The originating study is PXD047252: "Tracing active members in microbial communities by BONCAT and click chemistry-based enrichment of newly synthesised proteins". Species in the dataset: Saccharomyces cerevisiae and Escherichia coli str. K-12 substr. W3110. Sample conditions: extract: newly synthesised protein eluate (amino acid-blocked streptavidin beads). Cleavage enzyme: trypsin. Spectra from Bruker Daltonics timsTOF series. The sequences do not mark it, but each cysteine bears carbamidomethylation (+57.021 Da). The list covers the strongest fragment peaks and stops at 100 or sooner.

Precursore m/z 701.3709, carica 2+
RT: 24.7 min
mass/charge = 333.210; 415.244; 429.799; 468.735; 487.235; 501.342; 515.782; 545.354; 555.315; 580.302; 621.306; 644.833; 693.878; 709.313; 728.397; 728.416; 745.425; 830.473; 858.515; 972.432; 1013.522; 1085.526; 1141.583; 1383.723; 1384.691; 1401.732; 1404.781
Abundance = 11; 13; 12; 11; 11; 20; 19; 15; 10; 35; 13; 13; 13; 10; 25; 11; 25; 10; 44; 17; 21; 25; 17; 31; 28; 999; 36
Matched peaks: 545.354 y(4); 745.425 y(6); 858.515 y(7); 515.782 y(9)++; 580.302 y(10)++; 644.833 y(11)++; 415.244 y(3)-NH3; 728.397 y(6)-NH3; 1013.522 y(9)-NH3; 1141.583 y(10)-H2O; 1401.732 prec
Potential peptides: {"LEEGDIAEITRR": 0.99}
Mods: none
Precursor error: +0.9 ppm
Share of listed intensity explained: 82%
Backbone bonds with an ion: 6 of 11
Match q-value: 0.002
Organism: Escherichia coli
Residues whose order the peaks leave open: G4-D5, A7-E8, I9-R12